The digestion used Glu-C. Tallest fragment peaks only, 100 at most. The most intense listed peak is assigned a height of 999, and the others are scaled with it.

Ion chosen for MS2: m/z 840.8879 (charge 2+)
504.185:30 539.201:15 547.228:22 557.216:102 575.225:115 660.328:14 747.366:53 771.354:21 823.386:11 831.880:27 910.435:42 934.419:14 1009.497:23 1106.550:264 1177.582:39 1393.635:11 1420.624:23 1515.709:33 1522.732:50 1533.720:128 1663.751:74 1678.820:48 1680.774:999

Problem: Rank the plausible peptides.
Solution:
- ASEDTAPVYSRENLE	99%

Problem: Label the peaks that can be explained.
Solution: 504.19 -> b5, 557.22 -> b6-H2O, 575.23 -> b6, 660.33 -> y5, 747.37 -> y6, 771.35 -> b8, 831.88 -> p-H2O 2+, 910.44 -> y7, 934.42 -> b9, 1009.50 -> y8, 1106.55 -> y9, 1177.58 -> y10, 1393.64 -> y12, 1420.62 -> b13, 1515.71 -> b14-H2O, 1522.73 -> y13, 1533.72 -> b14, 1680.77 -> p

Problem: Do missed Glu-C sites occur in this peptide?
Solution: Uncut after E3 and E12; total 2.

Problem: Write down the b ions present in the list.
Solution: b5, b6, b8, b9, b13 and b14.

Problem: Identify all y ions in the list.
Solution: y5, y6, y7, y8, y9, y10, y12 and y13.

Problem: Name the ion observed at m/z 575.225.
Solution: The peak at m/z 575.225 belongs to b6, i.e. the first 6 residues (ASEDTA), charge 1+.